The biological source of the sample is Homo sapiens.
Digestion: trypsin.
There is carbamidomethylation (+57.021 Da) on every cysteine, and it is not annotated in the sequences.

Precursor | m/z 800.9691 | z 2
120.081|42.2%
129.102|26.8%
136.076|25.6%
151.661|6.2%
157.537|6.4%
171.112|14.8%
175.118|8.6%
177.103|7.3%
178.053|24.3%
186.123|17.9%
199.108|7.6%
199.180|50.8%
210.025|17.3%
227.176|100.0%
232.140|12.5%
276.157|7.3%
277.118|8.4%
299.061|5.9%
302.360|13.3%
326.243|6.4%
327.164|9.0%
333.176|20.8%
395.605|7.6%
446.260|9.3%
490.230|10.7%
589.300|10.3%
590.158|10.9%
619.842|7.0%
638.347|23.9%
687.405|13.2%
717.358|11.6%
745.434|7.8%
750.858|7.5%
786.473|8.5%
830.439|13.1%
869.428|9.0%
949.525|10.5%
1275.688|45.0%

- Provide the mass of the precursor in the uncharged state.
  1599.924 Da, which is the difference m/z − 1.00728 multiplied by 2.

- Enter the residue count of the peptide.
  15 residues.

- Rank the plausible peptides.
  LLVPTQYVGAIIGKE 99%

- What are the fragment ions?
  276.157 is y2 | 333.176 is y3 | 446.260 is y4 | 687.405 is y7 | 786.473 is y8 | 949.525 is y9 | 1275.688 is y12 | 638.347 is y12 2+ | 227.176 is b2 | 326.243 is b3 | 199.180 is a2 | 171.112 is internal IG | 186.123 is internal GK | 199.108 is internal PT | 327.164 is internal PTQ | 490.230 is internal PTQY | 589.300 is internal PTQYV | 136.076 is immonium Y

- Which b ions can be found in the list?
  b2 and b3.

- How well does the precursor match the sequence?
  The calculated m/z comes out at 800.9691, for an error of 0.0 ppm.